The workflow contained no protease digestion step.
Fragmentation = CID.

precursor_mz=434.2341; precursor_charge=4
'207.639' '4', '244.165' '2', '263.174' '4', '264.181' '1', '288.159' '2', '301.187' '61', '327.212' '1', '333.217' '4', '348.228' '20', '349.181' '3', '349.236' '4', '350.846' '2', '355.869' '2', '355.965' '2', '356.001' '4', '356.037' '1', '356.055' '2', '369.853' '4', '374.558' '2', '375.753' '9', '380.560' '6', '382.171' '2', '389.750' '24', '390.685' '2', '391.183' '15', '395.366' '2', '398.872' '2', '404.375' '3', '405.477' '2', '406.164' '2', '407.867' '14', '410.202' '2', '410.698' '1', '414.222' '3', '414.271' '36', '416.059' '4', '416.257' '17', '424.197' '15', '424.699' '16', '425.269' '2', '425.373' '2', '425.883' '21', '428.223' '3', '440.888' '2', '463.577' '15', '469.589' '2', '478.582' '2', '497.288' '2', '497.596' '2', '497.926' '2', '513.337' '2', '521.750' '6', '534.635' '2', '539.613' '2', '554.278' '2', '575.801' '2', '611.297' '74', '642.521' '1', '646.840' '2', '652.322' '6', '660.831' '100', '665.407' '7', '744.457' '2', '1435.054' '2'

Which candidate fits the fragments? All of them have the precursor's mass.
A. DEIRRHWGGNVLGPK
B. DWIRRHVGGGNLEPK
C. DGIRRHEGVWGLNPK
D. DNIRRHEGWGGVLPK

Option A. Ion types: b and y; matched: 15 for A, 2 for B, 3 for C and 5 for D.

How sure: very strong
What each peak is:
- b11++, 660.831
- b10++, 611.297
- y3, 301.187
- y4, 414.271
- b10+++, 407.867
- b11-NH3++, 652.322
- y4++, 207.639
- b9+++, 369.853
- b13+++ iso1, 497.926
- b9++, 554.278
- y13+++, 497.288
- b11+++, 440.888
- y14++++, 405.477
- y2, 244.165
- y5, 513.337
- b12+++, 478.582
- b13+++, 497.596
- b8+++, 350.846